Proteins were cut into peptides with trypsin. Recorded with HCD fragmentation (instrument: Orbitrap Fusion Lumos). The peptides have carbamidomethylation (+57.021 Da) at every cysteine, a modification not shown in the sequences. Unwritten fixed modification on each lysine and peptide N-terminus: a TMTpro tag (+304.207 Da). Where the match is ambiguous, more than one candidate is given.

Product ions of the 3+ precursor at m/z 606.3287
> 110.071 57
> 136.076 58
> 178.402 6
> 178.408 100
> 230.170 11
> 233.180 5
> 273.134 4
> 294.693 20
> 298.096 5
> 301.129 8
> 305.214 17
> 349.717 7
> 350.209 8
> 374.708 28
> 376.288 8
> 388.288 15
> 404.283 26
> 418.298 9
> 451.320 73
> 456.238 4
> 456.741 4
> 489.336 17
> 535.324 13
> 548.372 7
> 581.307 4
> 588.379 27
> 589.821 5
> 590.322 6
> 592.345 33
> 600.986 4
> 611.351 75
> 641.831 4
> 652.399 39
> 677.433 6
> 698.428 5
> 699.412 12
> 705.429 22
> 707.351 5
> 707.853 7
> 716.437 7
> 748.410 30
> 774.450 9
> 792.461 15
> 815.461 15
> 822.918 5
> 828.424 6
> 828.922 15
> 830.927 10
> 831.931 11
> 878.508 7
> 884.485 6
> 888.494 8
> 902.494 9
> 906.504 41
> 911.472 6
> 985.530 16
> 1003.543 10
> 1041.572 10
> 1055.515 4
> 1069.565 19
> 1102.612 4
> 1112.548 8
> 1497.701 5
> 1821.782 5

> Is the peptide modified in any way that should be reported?
None to report.

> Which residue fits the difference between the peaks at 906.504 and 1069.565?
Gap of 163.061 observed, consistent with residue mass 163.063 for tyrosine (Y).

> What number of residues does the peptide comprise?
Residues: 10.

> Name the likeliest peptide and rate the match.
{"VMGLSNYHCK": 0.99}

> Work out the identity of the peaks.
611.35 -> y2 | 451.32 -> y1 | 136.08 -> Y immonium | 110.07 -> H immonium | 906.50 -> b6 | 592.35 -> b3 | 748.41 -> y3 | 374.71 -> y3^2+ | 404.28 -> b1 | 705.43 -> b4 | 1069.57 -> b7 | 305.21 -> cleaved tag | 792.46 -> b5 | 535.32 -> b2 | 1041.57 -> a7 | 774.45 -> b5-H2O | 888.49 -> b6-H2O | 1112.55 -> y6 | 376.29 -> a1 | 301.13 -> internal YH | 707.85 -> y9^2+ M+1 | 878.51 -> a6 | 677.43 -> a4 | 911.47 -> y4 | 298.10 -> internal HC | 707.35 -> y9^2+ | 273.13 -> internal YH-CO | 456.74 -> y4^2+ M+1 | 641.83 -> y8^2+ | 456.24 -> y4^2+

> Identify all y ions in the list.
y1, y2, y3, y4, y6, y8 and y9.

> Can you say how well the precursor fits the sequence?
The deviation from the calculated m/z of 606.3280 is +1.2 ppm.